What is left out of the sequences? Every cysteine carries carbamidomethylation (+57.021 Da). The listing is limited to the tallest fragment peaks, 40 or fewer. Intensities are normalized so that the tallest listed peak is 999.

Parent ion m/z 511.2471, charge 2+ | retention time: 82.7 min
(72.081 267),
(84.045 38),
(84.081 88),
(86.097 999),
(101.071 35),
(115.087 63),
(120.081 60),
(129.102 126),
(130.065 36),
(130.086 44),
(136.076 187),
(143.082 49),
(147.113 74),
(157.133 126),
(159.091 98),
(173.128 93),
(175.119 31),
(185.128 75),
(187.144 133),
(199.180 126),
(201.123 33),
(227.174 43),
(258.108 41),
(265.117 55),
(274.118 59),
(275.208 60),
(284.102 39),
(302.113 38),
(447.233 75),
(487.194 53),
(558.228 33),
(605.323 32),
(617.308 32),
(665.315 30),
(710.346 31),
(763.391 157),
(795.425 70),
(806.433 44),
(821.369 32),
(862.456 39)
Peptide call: AADVLM[Oxidation]EEK - near certain, 99%
Modified residues: oxidation on M6
Formula: C42H72N10O17S
Precursor error: -0.1 ppm
Intensity explained: 49%
Measured neutral mass: 1020.480 Da
Residues whose order the peaks leave open: L5-M6
Annotated peaks:
y1+	147.113
y5+	665.315
b2+	143.082
b3+	258.108
b6+	617.308
y1-H2O+	129.102
y1-NH3+	130.086
a2+	115.087
immonium V	72.081
immonium E-H2O	84.045
immonium K-NH3	84.081
immonium L/I	86.097

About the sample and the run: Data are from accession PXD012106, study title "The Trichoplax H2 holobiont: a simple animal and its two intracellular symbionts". The sample is from Trichoplax sp. H2. Recorded for this sample: material: whole animals. Digestion protease: trypsin. Instrument: Q Exactive (fragmentation by HCD).